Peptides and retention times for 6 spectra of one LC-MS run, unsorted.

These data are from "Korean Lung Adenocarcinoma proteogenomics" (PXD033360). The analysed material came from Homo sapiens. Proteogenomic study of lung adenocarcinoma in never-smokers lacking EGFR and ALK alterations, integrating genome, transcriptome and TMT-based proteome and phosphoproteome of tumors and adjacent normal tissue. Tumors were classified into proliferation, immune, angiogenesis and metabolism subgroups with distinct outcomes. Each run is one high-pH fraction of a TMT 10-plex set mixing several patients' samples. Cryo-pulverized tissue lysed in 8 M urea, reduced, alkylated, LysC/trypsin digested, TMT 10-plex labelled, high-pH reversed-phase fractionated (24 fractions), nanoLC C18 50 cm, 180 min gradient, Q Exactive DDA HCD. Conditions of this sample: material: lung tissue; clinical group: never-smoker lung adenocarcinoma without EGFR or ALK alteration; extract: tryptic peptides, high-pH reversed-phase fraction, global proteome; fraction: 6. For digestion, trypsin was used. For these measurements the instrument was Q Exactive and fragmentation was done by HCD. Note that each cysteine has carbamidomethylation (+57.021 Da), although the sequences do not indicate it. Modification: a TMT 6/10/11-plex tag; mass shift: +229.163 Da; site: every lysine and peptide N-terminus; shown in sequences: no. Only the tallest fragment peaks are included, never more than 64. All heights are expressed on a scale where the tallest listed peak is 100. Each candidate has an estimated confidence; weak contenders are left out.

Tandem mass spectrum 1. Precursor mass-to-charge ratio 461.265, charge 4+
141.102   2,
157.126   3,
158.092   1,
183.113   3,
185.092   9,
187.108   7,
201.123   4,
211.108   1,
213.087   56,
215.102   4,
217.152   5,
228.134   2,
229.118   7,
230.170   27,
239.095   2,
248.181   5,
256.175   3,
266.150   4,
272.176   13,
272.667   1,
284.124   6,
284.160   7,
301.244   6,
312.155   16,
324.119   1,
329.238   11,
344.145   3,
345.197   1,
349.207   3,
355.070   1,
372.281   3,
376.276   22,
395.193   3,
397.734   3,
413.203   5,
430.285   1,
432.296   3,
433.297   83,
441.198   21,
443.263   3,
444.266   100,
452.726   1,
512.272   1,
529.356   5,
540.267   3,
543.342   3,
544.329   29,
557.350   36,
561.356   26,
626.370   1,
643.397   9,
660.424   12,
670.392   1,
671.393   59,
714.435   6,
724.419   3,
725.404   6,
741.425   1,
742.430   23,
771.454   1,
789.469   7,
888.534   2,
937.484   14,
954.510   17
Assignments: 185.092 [int PD-CO], 187.108 [int DV-CO], 201.123 [int DI-CO], 213.087 [int PD], 215.102 [int DV], 217.152 [y2++], 228.134 [int IN], 229.118 [int DI], 230.170 [whole tag], 272.667 [y3-NH3++], 284.124 [int APD], 301.244 [a1], 312.155 [int PDV], 329.238 [b1], 344.145 [int DVE], 376.276 [y1], 433.297 [y2], 441.198 [int PDVE], 444.266 [b2], 529.356 [a3], 540.267 [int PDVEV], 543.342 [y3-H2O], 544.329 [y3-NH3], 557.350 [b3], 561.356 [y3], 643.397 [y4-NH3], 660.424 [y4], 671.393 [b4], 714.435 [a5], 724.419 [b5-H2O], 725.404 [b5-NH3], 742.430 [b5], 771.454 [y5-H2O], 789.469 [y5], 888.534 [y6], 937.484 [b7-NH3], 954.510 [b7]
Best match: VDINAPDVEVQGK
Estimated confidence: secure
RT: 134.2 min

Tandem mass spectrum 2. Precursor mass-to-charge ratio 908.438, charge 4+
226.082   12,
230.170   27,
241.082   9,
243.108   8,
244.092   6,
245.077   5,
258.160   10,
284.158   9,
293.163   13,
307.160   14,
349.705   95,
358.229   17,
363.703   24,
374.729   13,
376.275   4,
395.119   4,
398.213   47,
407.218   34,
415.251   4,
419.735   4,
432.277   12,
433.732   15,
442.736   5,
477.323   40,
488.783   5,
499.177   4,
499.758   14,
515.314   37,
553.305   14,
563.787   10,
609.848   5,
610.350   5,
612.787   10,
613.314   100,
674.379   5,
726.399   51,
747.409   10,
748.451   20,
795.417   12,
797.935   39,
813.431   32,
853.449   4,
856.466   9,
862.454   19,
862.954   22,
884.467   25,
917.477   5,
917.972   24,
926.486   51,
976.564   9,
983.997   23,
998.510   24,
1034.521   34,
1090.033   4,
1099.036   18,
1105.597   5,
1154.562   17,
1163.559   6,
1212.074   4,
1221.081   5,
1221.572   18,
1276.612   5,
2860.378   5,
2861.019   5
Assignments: 230.170 [whole tag], 358.229 [b1], 374.729 [y4++], 376.275 [y1], 415.251 [b2], 477.323 [y2], 488.783 [y6++], 553.305 [y7++], 609.848 [y8++], 610.350 [y8++ 13C], 613.314 [b4-CH4SO], 726.399 [b5-CH4SO], 747.409 [y10++], 748.451 [y4], 797.935 [y11++], 813.431 [b6-CH4SO], 853.449 [y12-H2O++], 862.454 [y12++], 862.954 [y12++ 13C], 884.467 [b7-CH4SO], 917.477 [y13-H2O++], 917.972 [y13-NH3++], 926.486 [y13++], 976.564 [y6], 983.997 [y14++], 998.510 [b8-CH4SO], 1034.521 [y15++], 1090.033 [y16-H2O++], 1099.036 [y16++], 1105.597 [y7], 1154.562 [y17-H2O++], 1163.559 [y17++], 1212.074 [y18-H2O++], 1221.081 [y18++]
Best match: QGM[Oxidation]DLSANQDEETDQETFQLEIDRDTK
Estimated confidence: probable
RT: 123.9 min

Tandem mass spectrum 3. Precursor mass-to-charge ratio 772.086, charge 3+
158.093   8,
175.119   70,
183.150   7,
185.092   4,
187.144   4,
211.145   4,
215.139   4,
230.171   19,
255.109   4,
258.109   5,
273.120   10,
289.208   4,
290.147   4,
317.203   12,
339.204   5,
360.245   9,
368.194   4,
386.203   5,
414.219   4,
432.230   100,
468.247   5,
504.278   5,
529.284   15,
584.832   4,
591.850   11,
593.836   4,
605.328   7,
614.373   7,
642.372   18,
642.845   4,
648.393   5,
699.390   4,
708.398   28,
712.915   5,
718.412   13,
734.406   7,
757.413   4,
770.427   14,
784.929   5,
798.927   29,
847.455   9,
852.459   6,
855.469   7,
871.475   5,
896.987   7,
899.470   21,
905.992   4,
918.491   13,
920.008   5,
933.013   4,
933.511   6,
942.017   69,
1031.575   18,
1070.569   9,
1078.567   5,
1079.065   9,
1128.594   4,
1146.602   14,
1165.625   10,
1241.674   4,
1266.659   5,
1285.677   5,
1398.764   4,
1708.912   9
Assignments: 158.093 [y1-NH3], 175.119 [y1], 183.150 [int PI-CO], 187.144 [int IT-CO], 211.145 [int PI], 215.139 [int IT], 230.171 [whole tag], 258.109 [int QE], 273.120 [y2-NH3], 289.208 [a1], 290.147 [y2], 317.203 [b1], 339.204 [int PIQ], 386.203 [y3-NH3], 414.219 [b2-H2O], 432.230 [b2], 468.247 [int PIQE], 504.278 [y4], 529.284 [b3], 584.832 [b8++], 605.328 [y5], 614.373 [a4], 642.372 [b4], 642.845 [y11-H2O++], 699.390 [y12-H2O++], 708.398 [y12++], 718.412 [y6], 734.406 [b11++], 770.427 [b5], 798.927 [b12++], 847.455 [y7], 855.469 [b13++], 871.475 [a6], 896.987 [b14-H2O++], 899.470 [b6], 905.992 [b14++], 918.491 [y8], 933.013 [y16-H2O++], 933.511 [y16-NH3++], 942.017 [y16++], 1031.575 [y9], 1070.569 [b17++], 1128.594 [y10-H2O], 1146.602 [y10], 1266.659 [b9-NH3], 1285.677 [y11-NH3], 1398.764 [y12-NH3]
Best match: SDPIQEIRDLAEITTLDR
Estimated confidence: secure
RT: 171.1 min

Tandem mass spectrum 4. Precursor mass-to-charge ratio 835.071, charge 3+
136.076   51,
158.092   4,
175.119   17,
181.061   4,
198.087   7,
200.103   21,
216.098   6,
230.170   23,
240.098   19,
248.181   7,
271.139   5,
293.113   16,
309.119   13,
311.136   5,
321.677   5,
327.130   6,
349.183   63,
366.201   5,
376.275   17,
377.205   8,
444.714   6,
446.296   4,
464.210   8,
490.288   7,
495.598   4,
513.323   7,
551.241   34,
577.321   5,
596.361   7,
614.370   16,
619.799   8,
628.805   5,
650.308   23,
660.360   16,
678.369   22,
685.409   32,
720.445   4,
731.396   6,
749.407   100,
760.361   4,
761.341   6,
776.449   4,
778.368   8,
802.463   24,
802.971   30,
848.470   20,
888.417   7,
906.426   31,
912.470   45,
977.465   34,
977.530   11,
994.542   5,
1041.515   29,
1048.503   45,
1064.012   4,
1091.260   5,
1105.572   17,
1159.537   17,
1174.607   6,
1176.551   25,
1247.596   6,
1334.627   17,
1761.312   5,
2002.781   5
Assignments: 136.076 [imm(Y)], 158.092 [y1-NH3], 175.119 [y1], 198.087 [int QS-H2O], 200.103 [int AQ], 216.098 [int QS], 230.170 [whole tag], 271.139 [int AQA], 293.113 [int YE], 349.183 [y3], 377.205 [b1], 444.714 [y8-H2O++], 464.210 [y4], 490.288 [b2], 513.323 [b3-CH4SO], 551.241 [y5], 577.321 [b3], 614.370 [b4-CH4SO], 650.308 [y6], 660.360 [b4-H2O], 678.369 [b4], 685.409 [b5-CH4SO], 731.396 [b5-H2O], 749.407 [b5], 760.361 [y7-H2O], 761.341 [y7-NH3], 778.368 [y7], 848.470 [b6-CH4SO], 888.417 [y8-H2O], 906.426 [y8], 912.470 [b6], 977.465 [y9], 1041.515 [b7], 1048.503 [y10], 1105.572 [b8-CH4SO], 1159.537 [y11-NH3], 1176.551 [y11], 1247.596 [y12], 1334.627 [y13]
Best match: M[Oxidation]LSTAYEQSAQAAQQVSDSSR
Estimated confidence: secure
RT: 124.4 min

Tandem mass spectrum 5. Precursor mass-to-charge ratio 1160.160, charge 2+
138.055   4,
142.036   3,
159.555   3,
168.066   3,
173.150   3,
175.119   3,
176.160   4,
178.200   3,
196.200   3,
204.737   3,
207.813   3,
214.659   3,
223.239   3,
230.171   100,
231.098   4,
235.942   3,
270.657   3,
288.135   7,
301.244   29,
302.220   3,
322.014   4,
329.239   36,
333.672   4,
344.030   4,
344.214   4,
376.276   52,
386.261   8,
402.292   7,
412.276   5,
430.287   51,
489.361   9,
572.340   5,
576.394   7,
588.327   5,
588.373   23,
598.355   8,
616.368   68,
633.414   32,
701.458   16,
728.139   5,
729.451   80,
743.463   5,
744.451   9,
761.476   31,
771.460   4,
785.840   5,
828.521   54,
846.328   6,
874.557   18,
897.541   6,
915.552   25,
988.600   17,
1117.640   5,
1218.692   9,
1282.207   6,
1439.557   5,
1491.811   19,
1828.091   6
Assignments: 230.171 [whole tag], 231.098 [int TE], 288.135 [int TW], 301.244 [a1], 329.239 [b1], 376.276 [y1], 402.292 [a2], 412.276 [b2-H2O], 430.287 [b2], 489.361 [y2], 576.394 [y3], 588.373 [a3], 598.355 [b3-H2O], 616.368 [b3], 633.414 [y4], 701.458 [a4], 729.451 [b4], 743.463 [y5-H2O], 744.451 [y5-NH3], 761.476 [y5], 828.521 [b5], 874.557 [y6], 897.541 [b6-H2O], 915.552 [b6], 988.600 [y7], 1117.640 [y8], 1218.692 [y9], 1491.811 [y11]
Best match: VTWLVSWTENIQGSIK
Estimated confidence: secure
RT: 178.1 min

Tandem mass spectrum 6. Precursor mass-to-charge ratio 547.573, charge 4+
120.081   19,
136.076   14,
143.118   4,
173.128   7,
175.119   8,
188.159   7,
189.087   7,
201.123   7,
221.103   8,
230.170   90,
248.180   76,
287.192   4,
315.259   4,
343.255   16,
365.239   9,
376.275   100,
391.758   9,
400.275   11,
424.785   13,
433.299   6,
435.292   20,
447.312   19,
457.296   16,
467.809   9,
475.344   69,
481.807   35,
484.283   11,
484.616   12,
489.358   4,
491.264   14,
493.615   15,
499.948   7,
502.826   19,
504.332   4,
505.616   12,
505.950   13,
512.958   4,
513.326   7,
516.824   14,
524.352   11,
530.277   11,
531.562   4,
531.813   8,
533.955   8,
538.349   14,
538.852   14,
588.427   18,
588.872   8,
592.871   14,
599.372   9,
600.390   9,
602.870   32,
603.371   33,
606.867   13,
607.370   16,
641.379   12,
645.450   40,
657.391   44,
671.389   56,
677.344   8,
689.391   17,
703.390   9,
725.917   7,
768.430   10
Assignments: 136.076 [imm(Y)], 230.170 [whole tag], 287.192 [b1], 376.275 [y1], 391.758 [y5++], 400.275 [b2], 435.292 [b6++], 475.344 [y2], 516.824 [b7++], 533.955 [b12+++], 588.427 [y3], 600.390 [b4], 645.450 [y4], 703.390 [b10++]
Best match: GLLSIRYPM[Oxidation]EHGIVK
Estimated confidence: secure
RT: 126.7 min